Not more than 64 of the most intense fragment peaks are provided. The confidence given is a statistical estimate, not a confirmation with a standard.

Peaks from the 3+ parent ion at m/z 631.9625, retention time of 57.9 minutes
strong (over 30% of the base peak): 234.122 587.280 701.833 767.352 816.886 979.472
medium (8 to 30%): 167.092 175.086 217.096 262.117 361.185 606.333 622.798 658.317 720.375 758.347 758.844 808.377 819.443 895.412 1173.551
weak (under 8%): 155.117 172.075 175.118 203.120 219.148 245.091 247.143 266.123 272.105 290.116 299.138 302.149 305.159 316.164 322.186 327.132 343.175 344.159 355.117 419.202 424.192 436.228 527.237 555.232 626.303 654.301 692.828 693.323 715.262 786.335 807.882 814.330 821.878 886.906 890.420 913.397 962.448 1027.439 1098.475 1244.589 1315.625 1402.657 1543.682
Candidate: NFVMSAAH[+57.0215]C[+57.0215]VNGLNFR
Certainty: 0.90
Calculated mass: 1892.8774 Da; Intensity explained: 85%; Bond coverage: 14 of 15; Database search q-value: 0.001; Observed mass: 1892.866 Da
Matched peaks:
mz,ion
175.118,y1+
219.148,internal-FV-CO
234.122,a2+
245.091,b2-NH3+
247.143,internal-FV
262.117,b2+
266.123,internal-AH[+57.0215]
272.105,internal-MSA-H2O
290.116,internal-MSA
305.159,y2-NH3+
322.186,y2+
343.175,b3-H2O+
344.159,b3-NH3+
355.117,internal-H[+57.0215]C[+57.0215]
361.185,b3+
419.202,y3-NH3+
424.192,internal-SAAH[+57.0215]
436.228,y3+
587.280,y9++
606.333,y5+
622.798,y10++
658.317,y11++
692.828,y12-H2O++
693.323,y12-NH3++
701.833,y12++
720.375,y6+
758.347,y13-H2O++
758.844,y13-NH3++
767.352,y13++
807.882,y14-H2O++
808.377,y14-NH3++
816.886,y14++
819.443,y7+
890.420,y15++
962.448,y8-NH3+
979.472,y8+
1173.551,y9+
1244.589,y10+
1315.625,y11+
1402.657,y12+

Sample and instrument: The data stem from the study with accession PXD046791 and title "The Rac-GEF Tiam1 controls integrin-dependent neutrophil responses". The sample under study is from Mus musculus. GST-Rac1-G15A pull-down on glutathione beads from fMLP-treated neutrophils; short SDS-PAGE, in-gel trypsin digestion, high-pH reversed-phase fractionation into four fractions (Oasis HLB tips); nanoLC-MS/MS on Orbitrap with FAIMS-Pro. Sample details: material: neutrophils; treatment: fMLP; bait GST-Rac1-G15A; extract: GST-Rac1-G15A pull-down, high-pH reversed-phase fractions. Cleavage enzyme: trypsin. Fragment spectra were generated by HCD and measured on Orbitrap Fusion Lumos.